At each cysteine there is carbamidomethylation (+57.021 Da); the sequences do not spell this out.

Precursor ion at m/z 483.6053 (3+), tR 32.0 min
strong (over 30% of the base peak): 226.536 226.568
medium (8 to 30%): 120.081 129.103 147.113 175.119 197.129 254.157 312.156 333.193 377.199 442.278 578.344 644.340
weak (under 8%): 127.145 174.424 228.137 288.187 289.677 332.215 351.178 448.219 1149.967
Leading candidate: KVHAAALNPVDWK, 0.99
Modifications: none
Chemical formula: C67H105N19O17
Theoretical neutral mass: 1447.7936 Da
Precursor mass error: +0.3 ppm
Intensity explained: 32%
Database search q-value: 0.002
Observed mass: 1447.794 Da
Peptide ends: one end was not made by the enzyme
Stretches of unproven order: K1-A5, L7-N8, P9-V10
Peak annotations:
644.340 → y5
333.193 → y2
312.156 → internal-PVD
129.103 → y1-H2O
578.344 → b6
147.113 → y1
254.157 → b5(2+)
448.219 → y3
289.677 → b6(2+)
351.178 → internal-HAAA

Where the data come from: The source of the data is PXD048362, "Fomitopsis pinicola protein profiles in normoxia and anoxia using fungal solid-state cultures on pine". Organism: Fomitopsis pinicola. Peptides were produced with trypsin as the protease. Note that the instrument was Orbitrap Exploris 480.